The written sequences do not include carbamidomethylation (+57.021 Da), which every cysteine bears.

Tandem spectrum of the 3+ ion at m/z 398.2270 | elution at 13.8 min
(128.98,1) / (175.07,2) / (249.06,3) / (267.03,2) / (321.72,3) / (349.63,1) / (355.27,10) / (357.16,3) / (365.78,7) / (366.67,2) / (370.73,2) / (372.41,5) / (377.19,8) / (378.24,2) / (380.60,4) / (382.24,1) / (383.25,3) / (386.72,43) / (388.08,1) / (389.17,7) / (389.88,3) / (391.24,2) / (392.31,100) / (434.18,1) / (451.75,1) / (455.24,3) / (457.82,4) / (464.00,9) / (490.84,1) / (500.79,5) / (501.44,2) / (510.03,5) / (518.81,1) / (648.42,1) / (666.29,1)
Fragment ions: 175.07: y1 +R | 321.72: y5^2+ | 464.00: y7^2+ +QR | 355.27: y8^3+ +H | 510.03: b8^2+ | 249.06: b2-H2O | 377.19: b3-H2O | 500.79: b8-H2O^2+ | 392.31: precursor-H2O^3+
Hits:
1. EHQRPTLRR (0.98)
Modifications: none
Precursor mass error: +0.6 ppm
Explained intensity: 58%
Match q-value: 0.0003
Source protein: Calsequestrin-2 (Casq2, O09161)
Species: Mus musculus
Order taken from the database: Q3-R4, P5-R8

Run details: The sample originates from Mus musculus. The proteins had been digested by trypsin. The peptide ions were fragmented by CID; the mass spectrometer was LTQ Orbitrap Elite. The fragment scans are low resolution (about ±0.5 m/z).